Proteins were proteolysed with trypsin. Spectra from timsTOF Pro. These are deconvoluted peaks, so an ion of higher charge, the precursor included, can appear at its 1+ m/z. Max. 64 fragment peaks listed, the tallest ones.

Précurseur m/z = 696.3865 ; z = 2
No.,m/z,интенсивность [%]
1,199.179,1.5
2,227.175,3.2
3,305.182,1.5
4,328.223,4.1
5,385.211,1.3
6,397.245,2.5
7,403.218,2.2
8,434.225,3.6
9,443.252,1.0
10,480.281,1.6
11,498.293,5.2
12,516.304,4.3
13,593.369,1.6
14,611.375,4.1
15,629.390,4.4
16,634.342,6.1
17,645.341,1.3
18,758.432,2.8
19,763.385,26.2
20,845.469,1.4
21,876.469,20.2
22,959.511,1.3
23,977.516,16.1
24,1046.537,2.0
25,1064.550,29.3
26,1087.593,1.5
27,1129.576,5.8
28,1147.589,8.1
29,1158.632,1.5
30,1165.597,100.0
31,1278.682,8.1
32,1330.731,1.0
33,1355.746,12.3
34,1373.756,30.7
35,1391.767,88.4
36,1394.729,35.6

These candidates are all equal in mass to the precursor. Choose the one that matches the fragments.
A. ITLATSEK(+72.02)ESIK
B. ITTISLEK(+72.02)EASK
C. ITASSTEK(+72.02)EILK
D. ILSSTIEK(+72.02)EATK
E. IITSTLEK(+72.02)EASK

E: IITSTLEK(+72.02)EASK. Counting the matched b and y ions gives 4 for A, 11 for B, 1 for C, 3 for D and 16 for E.

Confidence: fairly confident, 90%
Peak assignments: y10 at 1165.597, precursor at 1391.767, y9 at 1064.550, y6 at 763.385, y7 at 876.469, y8 at 977.516, y11 at 1278.682, y10-H2O at 1147.589, y5 at 634.342, b5-H2O at 498.293, b6 at 629.390, b5 at 516.304, b3 at 328.223, b6-H2O at 611.375, y4 at 434.225, b2 at 227.175, b7 at 758.432, b4-H2O at 397.245, int(ITST) at 403.218, y9-H2O at 1046.537, b10 at 1158.632, b9 at 1087.593, y3 at 305.182, a2 at 199.179, y8-H2O at 959.511, int(LEK(+72.02)) at 443.252